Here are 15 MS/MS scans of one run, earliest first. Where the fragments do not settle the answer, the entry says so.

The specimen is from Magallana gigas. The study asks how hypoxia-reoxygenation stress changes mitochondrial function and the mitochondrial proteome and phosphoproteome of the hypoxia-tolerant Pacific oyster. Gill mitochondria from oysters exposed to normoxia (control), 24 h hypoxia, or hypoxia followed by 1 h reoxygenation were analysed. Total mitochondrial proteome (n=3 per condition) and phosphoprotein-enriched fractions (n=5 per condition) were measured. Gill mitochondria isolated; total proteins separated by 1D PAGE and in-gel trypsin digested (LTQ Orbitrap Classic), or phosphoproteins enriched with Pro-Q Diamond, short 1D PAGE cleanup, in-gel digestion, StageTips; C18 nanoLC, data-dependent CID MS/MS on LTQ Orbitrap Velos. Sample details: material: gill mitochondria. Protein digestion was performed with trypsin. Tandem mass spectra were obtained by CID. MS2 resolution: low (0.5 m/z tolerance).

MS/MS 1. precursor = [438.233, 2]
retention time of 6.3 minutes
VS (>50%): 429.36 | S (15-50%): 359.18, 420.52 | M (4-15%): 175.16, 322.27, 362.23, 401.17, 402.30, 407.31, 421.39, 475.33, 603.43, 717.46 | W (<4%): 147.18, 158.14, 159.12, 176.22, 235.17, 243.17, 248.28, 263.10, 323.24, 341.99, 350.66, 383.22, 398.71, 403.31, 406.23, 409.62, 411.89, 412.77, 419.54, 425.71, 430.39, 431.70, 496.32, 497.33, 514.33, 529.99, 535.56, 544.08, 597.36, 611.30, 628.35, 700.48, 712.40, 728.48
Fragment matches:
mz,ion
429.36,precursor-H2O++
359.18,y6++
717.46,y6
475.33,y4
362.23,y3
401.17,b4
603.43,y5
514.33,b5
248.28,y2
628.35,b6
497.33,b5-NH3
159.12,b2
Leading candidate: GTNQLNTK
Match probability: 99%
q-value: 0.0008 | Protein match: Villin-1 (CGI_10025594, K1RGK4) | Order not shown by the fragments: G1-T2, T7-K8

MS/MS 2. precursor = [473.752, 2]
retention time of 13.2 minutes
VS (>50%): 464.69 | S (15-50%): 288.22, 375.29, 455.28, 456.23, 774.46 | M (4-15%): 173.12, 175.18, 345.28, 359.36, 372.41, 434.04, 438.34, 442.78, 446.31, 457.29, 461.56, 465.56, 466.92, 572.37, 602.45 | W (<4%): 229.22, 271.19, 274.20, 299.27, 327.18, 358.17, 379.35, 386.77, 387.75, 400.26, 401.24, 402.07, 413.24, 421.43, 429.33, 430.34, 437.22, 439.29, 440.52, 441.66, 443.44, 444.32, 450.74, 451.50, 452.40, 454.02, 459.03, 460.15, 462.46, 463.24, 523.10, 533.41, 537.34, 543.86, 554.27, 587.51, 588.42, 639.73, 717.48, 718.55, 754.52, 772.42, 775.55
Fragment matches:
mz,ion
464.69,precursor-H2O++
774.46,y7
456.23,b5-NH3
288.22,y2
375.29,y3
455.28,b5-H2O
438.34,y8++
175.18,y1
345.28,b4
602.45,y5
572.37,b6
173.12,b2
359.36,y6++
554.27,b6-H2O
717.48,y6
775.55,y7 iso1
772.42,b8
327.18,b4-H2O
271.19,y2-NH3
387.75,y7++
718.55,y6 iso1
Leading candidate: ATGDQVSIR
Match probability: 99%
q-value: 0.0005 | Order not shown by the fragments: Q5-V6

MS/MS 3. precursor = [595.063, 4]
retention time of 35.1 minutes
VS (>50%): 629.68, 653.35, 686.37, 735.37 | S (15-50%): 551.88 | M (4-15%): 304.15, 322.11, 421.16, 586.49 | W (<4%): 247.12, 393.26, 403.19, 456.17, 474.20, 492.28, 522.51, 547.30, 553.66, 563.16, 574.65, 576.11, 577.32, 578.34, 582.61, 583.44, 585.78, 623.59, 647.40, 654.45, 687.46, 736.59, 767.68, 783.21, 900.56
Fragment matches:
mz,ion
653.35,y18+++
686.37,y19+++
735.37,y20+++
629.68,y17+++
304.15,b3-H2O
421.16,b4
322.11,b3
492.28,b5
522.51,y14+++
783.21,y14++
474.20,b5-H2O
Leading candidate: SSFVAPSHPTQIPQPQSGRVEK
Match probability: 90%
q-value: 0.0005 | Order not shown by the fragments: P6-H8, P9-K22

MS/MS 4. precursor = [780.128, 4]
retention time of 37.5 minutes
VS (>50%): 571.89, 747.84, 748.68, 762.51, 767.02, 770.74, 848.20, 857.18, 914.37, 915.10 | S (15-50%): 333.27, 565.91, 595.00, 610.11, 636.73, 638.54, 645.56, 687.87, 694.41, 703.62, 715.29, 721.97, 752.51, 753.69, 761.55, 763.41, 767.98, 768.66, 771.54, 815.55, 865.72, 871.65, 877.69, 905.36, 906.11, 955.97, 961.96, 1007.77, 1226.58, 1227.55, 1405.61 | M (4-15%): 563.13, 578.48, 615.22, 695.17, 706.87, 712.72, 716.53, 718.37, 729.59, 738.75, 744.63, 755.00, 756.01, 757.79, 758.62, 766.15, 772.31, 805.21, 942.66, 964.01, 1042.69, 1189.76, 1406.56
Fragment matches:
mz,ion
857.18,y17++
571.89,y17+++
914.37,y18++
715.29,b7
1405.61,b14
877.69,y26+++
1007.77,y20++
610.11,y18+++
964.01,y19++
1406.56,b14 iso1
Leading candidate: SEGTILNTNSSSVDPPAAQKEGTTSPDSAQK
Match probability: 90%
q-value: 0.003 | Order not shown by the fragments: S1-I5, L6-N7, T8-S11, P15-K31

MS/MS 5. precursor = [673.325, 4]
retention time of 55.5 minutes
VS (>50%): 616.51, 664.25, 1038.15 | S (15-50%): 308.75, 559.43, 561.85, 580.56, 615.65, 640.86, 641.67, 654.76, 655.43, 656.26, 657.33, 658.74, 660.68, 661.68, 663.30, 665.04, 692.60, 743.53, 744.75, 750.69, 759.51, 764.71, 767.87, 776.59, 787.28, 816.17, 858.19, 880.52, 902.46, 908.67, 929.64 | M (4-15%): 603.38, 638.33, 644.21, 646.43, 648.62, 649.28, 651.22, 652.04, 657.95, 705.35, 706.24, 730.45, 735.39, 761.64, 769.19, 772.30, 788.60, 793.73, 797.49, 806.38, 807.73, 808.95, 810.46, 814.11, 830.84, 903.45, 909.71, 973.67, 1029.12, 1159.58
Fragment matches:
mz,ion
616.51,y6
1038.15,b19++
880.52,b16++
787.28,b7
759.51,b14++
816.17,b15++
973.67,b18++ or b9
Leading candidate: SIENEITSVDKDGEIEEGEPGSLSR
Match probability: 90%
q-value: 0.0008 | Order not shown by the fragments: S1-T7, S8-E14, E17-E19, P20-R25

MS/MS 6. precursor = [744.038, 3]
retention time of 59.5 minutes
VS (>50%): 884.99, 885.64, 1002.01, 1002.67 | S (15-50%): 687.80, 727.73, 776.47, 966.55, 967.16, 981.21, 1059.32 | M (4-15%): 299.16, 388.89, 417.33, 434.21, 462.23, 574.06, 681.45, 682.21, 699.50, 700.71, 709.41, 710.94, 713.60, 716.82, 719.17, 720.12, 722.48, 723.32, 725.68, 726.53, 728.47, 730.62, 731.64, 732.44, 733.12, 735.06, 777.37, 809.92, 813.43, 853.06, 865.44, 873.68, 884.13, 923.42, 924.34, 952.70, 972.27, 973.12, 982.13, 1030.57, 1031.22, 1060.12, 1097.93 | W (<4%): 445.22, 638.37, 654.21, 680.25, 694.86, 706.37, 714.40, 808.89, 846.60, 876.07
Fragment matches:
mz,ion
884.99,y15++
1002.01,y17++
966.55,y16++
1059.32,y18++
776.47,y6 or b14++
727.73,b13++
462.23,b4
388.89,y6++
730.62,y12++
299.16,b3
923.42,y7
445.22,b4-NH3
Leading candidate: INAYPVIHVNADFPEEVM(+15.99)R
Match probability: 90%
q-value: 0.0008 | Order not shown by the fragments: P5-I7, H8-D12, P14-R19

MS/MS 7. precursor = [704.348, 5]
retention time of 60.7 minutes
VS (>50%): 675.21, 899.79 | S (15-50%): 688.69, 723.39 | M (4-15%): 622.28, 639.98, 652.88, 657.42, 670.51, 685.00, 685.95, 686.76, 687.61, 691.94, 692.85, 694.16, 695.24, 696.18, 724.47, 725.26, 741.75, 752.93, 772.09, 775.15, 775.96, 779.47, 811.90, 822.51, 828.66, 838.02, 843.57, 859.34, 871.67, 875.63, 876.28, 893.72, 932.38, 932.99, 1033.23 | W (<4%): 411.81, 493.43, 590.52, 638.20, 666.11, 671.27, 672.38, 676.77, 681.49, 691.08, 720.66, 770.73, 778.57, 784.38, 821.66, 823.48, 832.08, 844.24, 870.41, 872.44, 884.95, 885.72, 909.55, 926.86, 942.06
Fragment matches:
mz,ion
899.79,b24+++ or y23+++
723.39,y6
893.72,y8 or b24-H2O+++
822.51,y7
724.47,y6 iso1
828.66,b15++
838.02,b22+++
622.28,y5
823.48,y7 iso1
Leading candidate: HAQALQTAM(+15.99)DDKTDILNKEGQWNAVTEAFQK
Match probability: 90%
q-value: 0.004 | Order not shown by the fragments: H1-I15, L16-W22, N23-A24, E27-K31

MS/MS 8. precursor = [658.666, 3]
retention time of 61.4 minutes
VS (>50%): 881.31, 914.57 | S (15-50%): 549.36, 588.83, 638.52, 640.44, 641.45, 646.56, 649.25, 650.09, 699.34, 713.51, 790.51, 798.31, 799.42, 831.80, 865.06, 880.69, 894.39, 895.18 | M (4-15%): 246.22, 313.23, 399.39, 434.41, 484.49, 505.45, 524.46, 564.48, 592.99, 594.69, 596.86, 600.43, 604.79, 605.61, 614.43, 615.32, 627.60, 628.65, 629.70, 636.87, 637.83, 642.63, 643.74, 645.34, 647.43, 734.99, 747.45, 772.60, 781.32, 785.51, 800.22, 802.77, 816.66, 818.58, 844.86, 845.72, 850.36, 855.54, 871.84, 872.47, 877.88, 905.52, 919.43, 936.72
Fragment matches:
mz,ion
881.31,y16++
914.57,b17++
865.06,b16++
799.42,b15++
831.80,y15++
798.31,b8
638.52,y11++
713.51,b13++
588.83,y10++
699.34,b7
790.51,y7
549.36,y5
434.41,y4
645.34,y6-NH3
313.23,b3
905.52,b17-H2O++
524.46,y9++
592.99,b11++
919.43,y8
246.22,y2
Leading candidate: NVVSEGLVEQEQLDGMVK
Match probability: 99%
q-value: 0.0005 | Order not shown by the fragments: N1-V2, S4-L7, Q12-L13

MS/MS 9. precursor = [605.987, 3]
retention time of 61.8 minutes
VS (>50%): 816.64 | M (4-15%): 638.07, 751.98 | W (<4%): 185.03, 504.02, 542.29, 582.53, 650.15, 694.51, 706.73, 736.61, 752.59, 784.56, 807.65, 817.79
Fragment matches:
mz,ion
816.64,y14++
751.98,y13++
638.07,y11++
542.29,b5
Leading candidate: AIEDLGLLEEVPM(+15.99)DKK
Match probability: 90%
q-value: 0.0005 | Protein match: Alpha-aminoadipic semialdehyde synthase, mitochondrial (CGI_10022642, K1Q1Q9) | Order not shown by the fragments: A1-I2, D4-L5, G6-K16

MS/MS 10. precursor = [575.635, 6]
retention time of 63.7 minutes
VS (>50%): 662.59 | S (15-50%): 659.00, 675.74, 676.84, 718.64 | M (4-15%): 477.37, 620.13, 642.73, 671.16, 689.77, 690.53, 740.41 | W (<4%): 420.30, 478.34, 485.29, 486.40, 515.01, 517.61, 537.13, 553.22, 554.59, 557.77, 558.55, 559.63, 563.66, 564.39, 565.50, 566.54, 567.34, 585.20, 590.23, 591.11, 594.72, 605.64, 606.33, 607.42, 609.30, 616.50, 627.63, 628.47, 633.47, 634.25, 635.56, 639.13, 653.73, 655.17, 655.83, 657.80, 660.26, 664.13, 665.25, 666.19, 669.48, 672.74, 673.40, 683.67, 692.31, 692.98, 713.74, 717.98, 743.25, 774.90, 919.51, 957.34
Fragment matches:
mz,ion
689.77,y18+++
Leading candidate: AAVIHGSDLRDM(+15.99)TPAQIDEVLKNHSEIVFAR
Match probability: 90%
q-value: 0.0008 | Protein match: Sodium/potassium-transporting ATPase subunit alpha (CGI_10005591, K1R0L4) | Order not shown by the fragments: A1-T13, P14-R31

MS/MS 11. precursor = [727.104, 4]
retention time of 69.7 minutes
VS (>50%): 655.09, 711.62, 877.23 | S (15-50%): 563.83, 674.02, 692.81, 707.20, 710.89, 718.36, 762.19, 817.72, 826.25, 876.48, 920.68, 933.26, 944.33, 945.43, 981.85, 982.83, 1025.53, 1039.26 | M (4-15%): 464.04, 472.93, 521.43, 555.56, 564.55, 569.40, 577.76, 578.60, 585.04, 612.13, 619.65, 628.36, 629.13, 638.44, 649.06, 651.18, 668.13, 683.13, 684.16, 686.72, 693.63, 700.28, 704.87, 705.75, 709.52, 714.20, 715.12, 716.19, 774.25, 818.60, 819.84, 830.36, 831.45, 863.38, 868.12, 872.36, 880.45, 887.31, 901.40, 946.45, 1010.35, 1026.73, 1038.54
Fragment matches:
mz,ion
655.09,y16+++
876.48,y14++
981.85,y16++
762.19,y12++
944.33,b9
826.25,y13++
933.26,y15++
945.43,b9 iso1
521.43,b10++
1038.54,y18++
830.36,b7
472.93,b9++
628.36,b12++
887.31,b8
577.76,b11++
1010.35,y17++
831.45,b7 iso1
638.44,y5
Leading candidate: MGNM(+15.99)HGWGGPITQNWIDDQLILQHK
Match probability: 55%
Close rivals: M(+15.99)GNMHGWGGPITQNWIDDQLILQHK, 45%
The fragments leave the site open.

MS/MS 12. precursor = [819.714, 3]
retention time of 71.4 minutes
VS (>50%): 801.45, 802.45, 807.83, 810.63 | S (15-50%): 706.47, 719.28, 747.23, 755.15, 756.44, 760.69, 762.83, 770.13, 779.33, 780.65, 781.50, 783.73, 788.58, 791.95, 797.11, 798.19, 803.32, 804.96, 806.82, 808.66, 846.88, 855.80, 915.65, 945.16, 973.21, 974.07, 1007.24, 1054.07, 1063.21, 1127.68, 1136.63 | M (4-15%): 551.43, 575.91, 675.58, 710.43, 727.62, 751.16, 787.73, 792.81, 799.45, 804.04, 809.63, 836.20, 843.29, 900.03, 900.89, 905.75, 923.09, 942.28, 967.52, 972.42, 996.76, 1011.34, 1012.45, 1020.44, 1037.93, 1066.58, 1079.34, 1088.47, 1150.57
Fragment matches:
mz,ion
1127.68,y21-H2O++
1063.21,y20++ or b20++
719.28,y14++ or a6
747.23,b6
770.13,y15++
855.80,y17++
1136.63,y21++
1150.57,y11
1020.44,b9
575.91,y11++
Leading candidate: NAFDWITATGETPSYQTGPSDAK
Match probability: 90%
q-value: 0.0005 | Order not shown by the fragments: N1-A2, F3-I6, T7-A8, G10-T12, P13-K23

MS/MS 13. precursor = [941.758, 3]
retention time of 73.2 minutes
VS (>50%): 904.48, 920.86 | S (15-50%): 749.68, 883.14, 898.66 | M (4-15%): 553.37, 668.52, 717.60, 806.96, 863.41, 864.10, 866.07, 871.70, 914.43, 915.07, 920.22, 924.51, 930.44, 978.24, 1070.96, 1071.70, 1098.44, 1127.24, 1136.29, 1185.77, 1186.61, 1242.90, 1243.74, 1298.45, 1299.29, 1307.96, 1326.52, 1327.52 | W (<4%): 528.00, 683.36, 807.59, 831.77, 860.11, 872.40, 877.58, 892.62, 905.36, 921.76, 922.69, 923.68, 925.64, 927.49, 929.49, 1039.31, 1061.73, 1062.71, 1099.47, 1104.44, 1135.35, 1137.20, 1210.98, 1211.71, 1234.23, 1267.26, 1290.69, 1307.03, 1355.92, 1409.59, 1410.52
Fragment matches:
mz,ion
904.48,y22+++
920.86,y15++
749.68,y12++
1185.77,y19++
1136.29,b18++
978.24,y16++
1070.96,y17++
1326.52,b11
863.41,y14++
1098.44,b9
553.37,y5
806.96,y13++
1327.52,b11 iso1
1211.71,b10
683.36,b6
1307.03,y21++
1099.47,b9 iso1
Leading candidate: IPQDTQWNDIDYM(+15.99)DEFKDFTTGK
Match probability: 99%
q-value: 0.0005 | Protein match: P-type domain-containing protein (A0A8W8P450) | Order not shown by the fragments: Q3-D4, T5-Q6, Y12-D18, F19-K23

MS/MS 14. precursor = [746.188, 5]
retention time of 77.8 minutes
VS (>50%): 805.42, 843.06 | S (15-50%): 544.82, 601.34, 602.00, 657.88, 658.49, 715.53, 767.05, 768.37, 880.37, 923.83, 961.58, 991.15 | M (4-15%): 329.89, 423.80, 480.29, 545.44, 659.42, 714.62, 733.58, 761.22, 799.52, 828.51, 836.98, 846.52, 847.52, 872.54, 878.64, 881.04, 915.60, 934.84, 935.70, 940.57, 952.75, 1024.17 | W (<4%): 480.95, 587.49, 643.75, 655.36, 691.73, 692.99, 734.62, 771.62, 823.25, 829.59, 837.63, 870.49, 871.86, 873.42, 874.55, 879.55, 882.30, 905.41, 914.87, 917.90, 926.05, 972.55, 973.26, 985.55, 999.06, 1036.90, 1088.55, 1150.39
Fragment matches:
mz,ion
843.06,y22+++
805.42,y21+++
923.83,y24+++
658.49,y6
657.88,b13++
991.15,b27+++
767.05,y20+++
601.34,b12++
880.37,y15++ or y23+++
715.53,b14++ or b8-H2O
544.82,b11++
961.58,y25+++
1024.17,b28+++
846.52,b9
480.29,b10++
733.58,b8
872.54,y8
915.60,y16++
659.42,y6 iso1
847.52,b9 iso1
873.42,y8 iso1
734.62,b8 iso1
972.55,y17++
1088.55,b11
Leading candidate: LHGDPAAALLELLDPEQNANFLDHFLDVPIDVSK
Match probability: 99%
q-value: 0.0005 | Order not shown by the fragments: L1-A8, P15-Q17, A19-L26, P29-K34

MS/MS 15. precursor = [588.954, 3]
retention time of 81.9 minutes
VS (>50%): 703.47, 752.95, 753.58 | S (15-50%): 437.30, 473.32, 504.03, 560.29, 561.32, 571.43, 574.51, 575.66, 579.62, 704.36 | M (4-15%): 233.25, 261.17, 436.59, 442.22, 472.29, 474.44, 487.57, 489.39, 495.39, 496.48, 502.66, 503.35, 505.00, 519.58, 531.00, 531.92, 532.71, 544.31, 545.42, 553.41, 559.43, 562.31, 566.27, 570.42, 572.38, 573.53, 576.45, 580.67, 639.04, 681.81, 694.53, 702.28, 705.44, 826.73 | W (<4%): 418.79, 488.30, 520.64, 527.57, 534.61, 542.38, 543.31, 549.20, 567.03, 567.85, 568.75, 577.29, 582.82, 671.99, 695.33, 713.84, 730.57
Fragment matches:
mz,ion
752.95,y12++
703.47,y11++
574.51,y9++
261.17,b2
826.73,y13++
639.04,y10++
489.39,b4
566.27,y4
233.25,a2
Leading candidate: LFVEESIHDEYVER
Match probability: 99%
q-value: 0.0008 | Order not shown by the fragments: S6-E10, Y11-R14